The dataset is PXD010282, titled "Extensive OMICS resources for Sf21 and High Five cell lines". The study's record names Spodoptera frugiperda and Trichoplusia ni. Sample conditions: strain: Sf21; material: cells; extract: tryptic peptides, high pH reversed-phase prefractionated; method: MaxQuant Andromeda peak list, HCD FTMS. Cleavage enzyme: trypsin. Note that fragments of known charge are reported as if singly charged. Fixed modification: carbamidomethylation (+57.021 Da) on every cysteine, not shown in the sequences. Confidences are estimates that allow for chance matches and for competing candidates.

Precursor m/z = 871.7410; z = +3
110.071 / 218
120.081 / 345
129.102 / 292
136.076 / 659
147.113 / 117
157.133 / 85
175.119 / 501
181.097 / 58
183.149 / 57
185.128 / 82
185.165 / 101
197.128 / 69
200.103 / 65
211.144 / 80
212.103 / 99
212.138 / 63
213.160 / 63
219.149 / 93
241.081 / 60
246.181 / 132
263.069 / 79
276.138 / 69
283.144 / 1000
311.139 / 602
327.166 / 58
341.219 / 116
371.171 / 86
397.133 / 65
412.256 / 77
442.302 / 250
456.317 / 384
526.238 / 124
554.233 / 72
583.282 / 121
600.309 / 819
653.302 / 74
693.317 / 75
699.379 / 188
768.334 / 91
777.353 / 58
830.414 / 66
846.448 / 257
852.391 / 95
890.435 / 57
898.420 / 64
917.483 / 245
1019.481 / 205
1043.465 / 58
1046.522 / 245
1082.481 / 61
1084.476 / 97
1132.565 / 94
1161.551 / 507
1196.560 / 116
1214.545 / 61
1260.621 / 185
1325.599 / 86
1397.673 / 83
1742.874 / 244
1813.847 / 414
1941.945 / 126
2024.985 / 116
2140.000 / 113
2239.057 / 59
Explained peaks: 175.12 y1, 600.31 y5, 699.38 y6, 846.45 y7, 917.48 y8, 1046.52 y9, 1161.55 y10, 1260.62 y11, 1397.67 y12, 1813.85 y15, 1941.95 y16, 311.14 b2, 583.28 y5-NH3, 898.42 y15-H2O++, 2024.99 y17-CH4SO, 2140.00 y18-CH4SO, 283.14 a2, 197.13 internal VP, 212.10 internal PN, 263.07 internal DM(ox), 276.14 internal M(ox)K, 554.23 internal PTW(diox)H, 653.30 internal PTW(diox)HV, 768.33 internal PTW(diox)HVD, 110.07 immonium H, 120.08 immonium F, 136.08 immonium Y
Possible sequences:
* YFVDM(ox)KPTW(diox)HVDEAFVPNVDR - 85%
Bond coverage: 12 of 20
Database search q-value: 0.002
Precursor neutral mass: 2612.201 Da